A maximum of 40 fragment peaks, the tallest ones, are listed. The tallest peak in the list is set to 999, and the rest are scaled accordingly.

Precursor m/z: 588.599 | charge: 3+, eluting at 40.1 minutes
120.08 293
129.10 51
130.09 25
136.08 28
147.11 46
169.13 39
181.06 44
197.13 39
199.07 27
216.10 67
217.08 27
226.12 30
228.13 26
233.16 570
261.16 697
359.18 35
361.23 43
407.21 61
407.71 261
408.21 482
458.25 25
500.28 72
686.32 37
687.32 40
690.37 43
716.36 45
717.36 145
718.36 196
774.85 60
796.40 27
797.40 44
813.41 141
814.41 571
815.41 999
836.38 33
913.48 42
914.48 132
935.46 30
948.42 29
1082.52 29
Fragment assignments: y1 +K (147.11); y4 +PQQ (500.28); y7 +D[Cation:Na]AQ (836.38); y8 +V (935.46); y9 +F (1082.52); y13(2+) (774.85); b2 +SQ (216.10); y1-H2O (129.10); y1-NH3 (130.09); b2-NH3 (199.07); imm F (120.08); imm Y (136.08)
Match: SQSESYFVDAQPQQK and a sodium ion in place of a proton (+21.982 Da), position not fixed by the fragments
Probability: 0.40
Other candidates: none close
Precursor neutral mass: 1762.775 Da

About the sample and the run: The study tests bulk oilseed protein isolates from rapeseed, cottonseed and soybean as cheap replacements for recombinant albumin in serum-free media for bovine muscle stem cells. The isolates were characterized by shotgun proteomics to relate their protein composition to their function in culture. Recorded for this sample: organism: Glycine max; material: soybean protein isolate; extract: alkaline extraction, acid precipitation, soluble at pH 7.2, ultrafiltration 3 kDa. The protease here was trypsin. Which instrument and fragmentation? Orbitrap Exploris 480 and HCD.